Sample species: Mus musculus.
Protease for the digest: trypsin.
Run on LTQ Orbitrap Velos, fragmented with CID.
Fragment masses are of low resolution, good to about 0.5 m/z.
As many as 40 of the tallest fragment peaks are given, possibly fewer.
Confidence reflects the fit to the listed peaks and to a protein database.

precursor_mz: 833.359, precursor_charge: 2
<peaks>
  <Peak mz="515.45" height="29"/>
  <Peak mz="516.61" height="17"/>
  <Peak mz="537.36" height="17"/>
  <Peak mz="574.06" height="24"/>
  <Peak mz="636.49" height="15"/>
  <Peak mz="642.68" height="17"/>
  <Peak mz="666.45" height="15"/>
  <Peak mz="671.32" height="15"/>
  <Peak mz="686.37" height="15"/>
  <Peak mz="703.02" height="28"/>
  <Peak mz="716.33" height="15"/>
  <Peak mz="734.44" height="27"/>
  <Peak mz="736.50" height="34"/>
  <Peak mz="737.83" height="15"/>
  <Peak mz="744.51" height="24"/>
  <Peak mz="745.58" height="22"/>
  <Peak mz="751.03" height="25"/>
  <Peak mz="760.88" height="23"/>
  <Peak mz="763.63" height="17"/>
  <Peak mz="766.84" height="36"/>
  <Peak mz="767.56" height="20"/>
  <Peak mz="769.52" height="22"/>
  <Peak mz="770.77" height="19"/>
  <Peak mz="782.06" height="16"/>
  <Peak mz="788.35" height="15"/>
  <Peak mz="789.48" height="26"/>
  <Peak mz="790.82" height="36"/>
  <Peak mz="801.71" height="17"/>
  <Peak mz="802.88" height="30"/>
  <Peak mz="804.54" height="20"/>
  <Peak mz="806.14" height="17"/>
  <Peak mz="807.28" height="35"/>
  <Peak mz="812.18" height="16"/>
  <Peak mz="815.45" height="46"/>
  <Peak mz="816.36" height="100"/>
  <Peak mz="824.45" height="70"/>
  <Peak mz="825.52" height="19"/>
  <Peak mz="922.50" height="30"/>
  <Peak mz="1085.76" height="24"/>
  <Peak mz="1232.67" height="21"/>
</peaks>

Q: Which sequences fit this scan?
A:
1. GHLDAELDAYM(+15.99)AQTD	0.99

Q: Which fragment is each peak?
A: 736.50 [b7], 744.51 [y6], 815.45 [y7], 824.45 [p-H2O^2+], 922.50 [b9], 1232.67 [b11]

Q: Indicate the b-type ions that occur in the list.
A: b7, b9 and b11.